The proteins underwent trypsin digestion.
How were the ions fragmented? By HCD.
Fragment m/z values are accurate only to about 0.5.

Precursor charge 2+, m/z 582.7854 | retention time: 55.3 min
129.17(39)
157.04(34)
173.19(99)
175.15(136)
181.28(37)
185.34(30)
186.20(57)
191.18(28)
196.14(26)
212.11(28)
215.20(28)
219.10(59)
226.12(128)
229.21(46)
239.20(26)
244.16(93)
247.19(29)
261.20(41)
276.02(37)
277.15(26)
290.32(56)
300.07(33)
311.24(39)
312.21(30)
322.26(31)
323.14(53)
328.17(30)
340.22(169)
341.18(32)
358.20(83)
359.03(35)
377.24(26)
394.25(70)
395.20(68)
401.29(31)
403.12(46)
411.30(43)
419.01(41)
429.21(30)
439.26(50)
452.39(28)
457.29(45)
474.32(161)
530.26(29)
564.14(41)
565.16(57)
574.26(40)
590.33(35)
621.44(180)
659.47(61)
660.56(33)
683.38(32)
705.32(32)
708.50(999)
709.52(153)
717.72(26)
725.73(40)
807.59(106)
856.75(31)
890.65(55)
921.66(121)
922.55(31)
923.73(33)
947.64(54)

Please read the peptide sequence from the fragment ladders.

The precursor ion at m/z 582.7854 carries charge 2+, so its neutral mass is 1163.556 Da.

We read the y series from the C-terminus, starting from water plus a proton (19.018):
y1 175.15: +156.13 = R
y2 290.32: +115.17 = D
y4 474.32: +184.00 = a gap, perhaps A + L/I, or P + S
y5 621.44: +147.12 = F
y6 708.50: +87.06 = S
y7 807.59: +99.09 = V
y8 921.66: +114.07 = N
Last y ion to MH+: 242.90 = a gap, perhaps D + K/Q, or E + N, or G + W, or R + S

b ladder from the N-terminus, baseline proton = 1.007:
b2 244.16: +243.15 = a gap, perhaps D + K/Q, or E + N, or G + W, or R + S
b3 358.20: +114.04 = N

These steps get as far as <gap 243.15>NVSF<gap 184.00>DR, leaving the gaps open.

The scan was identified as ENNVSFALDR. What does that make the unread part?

Gap 243.15 -> EN (243.086)
Gap 184.00 -> AL (184.121)
Calculated mass 1163.557 Da; observed 1163.556 Da.

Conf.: 99%
Fragment annotation: 175.15 = y1 | 290.32 = y2 | 474.32 = y4 | 621.44 = y5 | 708.50 = y6 | 807.59 = y7 | 921.66 = y8 | 244.16 = b2 | 358.20 = b3 | 226.12 = b2-H2O | 340.22 = b3-H2O | 439.26 = b4-H2O | 429.21 = a4 | 709.52 = y6 isotope | 922.55 = y8 isotope